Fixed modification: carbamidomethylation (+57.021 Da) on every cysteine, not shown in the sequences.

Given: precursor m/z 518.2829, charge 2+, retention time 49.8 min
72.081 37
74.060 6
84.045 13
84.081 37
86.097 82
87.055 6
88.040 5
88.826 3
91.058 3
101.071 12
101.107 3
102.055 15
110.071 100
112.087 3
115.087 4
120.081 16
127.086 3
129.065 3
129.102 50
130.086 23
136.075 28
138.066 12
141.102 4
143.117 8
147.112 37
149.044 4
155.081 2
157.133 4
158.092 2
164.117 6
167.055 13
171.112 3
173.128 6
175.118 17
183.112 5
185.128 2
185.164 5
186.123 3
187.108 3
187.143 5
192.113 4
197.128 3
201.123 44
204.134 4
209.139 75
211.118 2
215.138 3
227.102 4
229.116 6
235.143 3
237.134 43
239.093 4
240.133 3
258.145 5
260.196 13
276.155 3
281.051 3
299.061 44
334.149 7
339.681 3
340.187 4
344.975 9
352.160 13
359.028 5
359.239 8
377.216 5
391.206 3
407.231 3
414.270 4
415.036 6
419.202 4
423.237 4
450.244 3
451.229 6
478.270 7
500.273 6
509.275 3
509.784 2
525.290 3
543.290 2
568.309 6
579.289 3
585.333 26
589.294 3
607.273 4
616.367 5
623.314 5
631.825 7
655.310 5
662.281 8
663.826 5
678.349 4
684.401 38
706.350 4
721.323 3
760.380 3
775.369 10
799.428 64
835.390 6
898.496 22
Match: HVDVPELAR (high, 99%)
Chemical formula: C45H74N14O14
Monoisotopic mass: 1034.5509 Da
Intensity explained: 51%
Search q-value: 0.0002
Marked peaks: y1 175.118 | y3 359.239 | y5 585.333 | y6 684.401 | y7 799.428 | y8 898.496 | b2 237.134 | b3 352.160 | b4 451.229 | y1-NH3 158.092 | y5-NH3 568.309 | b3-H2O 334.149 | a2 209.139 | a4 423.237 | parent-H2O++ 509.275 | internal LA-CO 157.133 | internal LA 185.128 | internal VP 197.128 | internal PE 227.102 | internal PEL 340.187 | imm V 72.081 | imm E-H2O 84.045 | imm L/I 86.097 | imm D 88.040 | imm E 102.055 | imm H 110.071 | imm R-NH3 112.087
Probable second peptide in the scan: DLARSYENQAM[+15.9949]LK/3 at m/z 518.92, with y1 147.112 | b2 229.116 | y2 260.196 | y3 407.231 | y4 478.270 | b5 543.290 | b6 706.350 | b7 835.390

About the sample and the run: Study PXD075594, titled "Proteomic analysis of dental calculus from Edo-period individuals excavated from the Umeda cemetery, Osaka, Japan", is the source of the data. Cleavage enzyme: trypsin. Instrument used: Q Exactive Plus. Fragmentation used: HCD.